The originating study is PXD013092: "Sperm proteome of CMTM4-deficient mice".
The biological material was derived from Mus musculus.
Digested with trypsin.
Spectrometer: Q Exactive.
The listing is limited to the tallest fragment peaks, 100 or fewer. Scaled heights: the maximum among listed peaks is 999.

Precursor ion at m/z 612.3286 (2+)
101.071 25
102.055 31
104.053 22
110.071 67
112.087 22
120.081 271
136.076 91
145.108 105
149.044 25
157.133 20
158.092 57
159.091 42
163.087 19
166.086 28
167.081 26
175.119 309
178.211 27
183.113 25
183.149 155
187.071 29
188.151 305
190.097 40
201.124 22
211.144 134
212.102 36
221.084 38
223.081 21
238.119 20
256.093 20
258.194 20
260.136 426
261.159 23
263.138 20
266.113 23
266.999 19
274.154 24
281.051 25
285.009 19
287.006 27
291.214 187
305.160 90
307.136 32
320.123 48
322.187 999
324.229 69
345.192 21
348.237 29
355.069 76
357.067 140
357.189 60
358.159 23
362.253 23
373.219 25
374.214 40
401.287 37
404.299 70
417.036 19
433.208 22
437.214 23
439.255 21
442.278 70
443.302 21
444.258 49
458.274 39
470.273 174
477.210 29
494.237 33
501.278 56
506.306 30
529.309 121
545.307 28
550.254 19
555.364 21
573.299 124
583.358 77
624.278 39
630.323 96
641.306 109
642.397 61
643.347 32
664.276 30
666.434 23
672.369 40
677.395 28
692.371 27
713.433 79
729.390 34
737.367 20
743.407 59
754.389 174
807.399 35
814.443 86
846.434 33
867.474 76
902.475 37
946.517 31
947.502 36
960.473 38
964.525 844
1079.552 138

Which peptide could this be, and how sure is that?
[iTRAQ4plex]-DPILFGDFR (confidence 99%)

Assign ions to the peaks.
175.119 (y1), 322.187 (y2), 437.214 (y3), 494.237 (y4), 641.306 (y5), 754.389 (y6), 867.474 (y7), 964.525 (y8), 260.136 (b1), 357.189 (b2), 470.273 (b3), 583.358 (b4), 902.475 (b7), 158.092 (y1-NH3), 305.160 (y2-NH3), 477.210 (y4-NH3), 624.278 (y5-NH3), 737.367 (y6-NH3), 946.517 (y8-H2O), 947.502 (y8-NH3), 442.278 (a3), 555.364 (a4), 183.149 (internal PI-CO), 211.144 (internal PI), 261.159 (internal LF), 320.123 (internal FGD), 324.229 (internal PIL), 433.208 (internal LFGD), 643.347 (internal PILFGD), 112.087 (R-NH3 immonium), 120.081 (F immonium), 145.108 (whole tag)

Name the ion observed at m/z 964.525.
You are looking at y8 at m/z 964.525, which corresponds to the last 8 residues (PILFGDFR), charge 1+.